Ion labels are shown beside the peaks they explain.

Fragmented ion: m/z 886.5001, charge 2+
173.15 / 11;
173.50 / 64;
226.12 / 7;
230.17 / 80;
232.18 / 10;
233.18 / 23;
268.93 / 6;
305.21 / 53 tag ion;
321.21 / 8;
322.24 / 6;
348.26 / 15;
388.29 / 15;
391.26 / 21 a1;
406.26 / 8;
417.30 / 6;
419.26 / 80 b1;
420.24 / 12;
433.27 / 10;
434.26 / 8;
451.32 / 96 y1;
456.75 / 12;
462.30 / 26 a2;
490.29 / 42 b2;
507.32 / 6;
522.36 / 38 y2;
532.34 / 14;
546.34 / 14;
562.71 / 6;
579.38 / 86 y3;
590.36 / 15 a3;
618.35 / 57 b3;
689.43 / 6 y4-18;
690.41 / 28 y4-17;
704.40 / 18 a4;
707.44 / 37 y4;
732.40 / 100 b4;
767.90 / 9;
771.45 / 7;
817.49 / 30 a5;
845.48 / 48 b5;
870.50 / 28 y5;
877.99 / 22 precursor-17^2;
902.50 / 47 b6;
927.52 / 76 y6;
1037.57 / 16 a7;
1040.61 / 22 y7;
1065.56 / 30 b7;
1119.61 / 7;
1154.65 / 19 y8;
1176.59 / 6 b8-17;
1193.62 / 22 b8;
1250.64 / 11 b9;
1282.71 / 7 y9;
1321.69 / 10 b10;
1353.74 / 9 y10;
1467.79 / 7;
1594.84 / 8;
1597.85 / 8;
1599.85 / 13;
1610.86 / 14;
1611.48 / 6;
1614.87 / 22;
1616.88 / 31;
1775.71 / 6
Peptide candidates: {"[+304.2071]-NAQNLGYQGAK[+304.2071]": 0.99}
Elemental formula: C65[13C]14H128N18[15N]4O23; Theoretical neutral mass: 1770.9874 Da; Matched intensity: 70%; Protein match: Protein-glucosylgalactosylhydroxylysine glucosidase (Pgghg, A6HXL9); Protein's organism: Rattus norvegicus; Residues whose order the peaks leave open: none

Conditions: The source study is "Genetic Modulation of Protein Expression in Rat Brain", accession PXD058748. The sample was prepared from Rattus norvegicus. Sample conditions: material: whole brain. Proteins were proteolysed with trypsin. The instrument was Orbitrap Fusion, and the fragmentation method was HCD.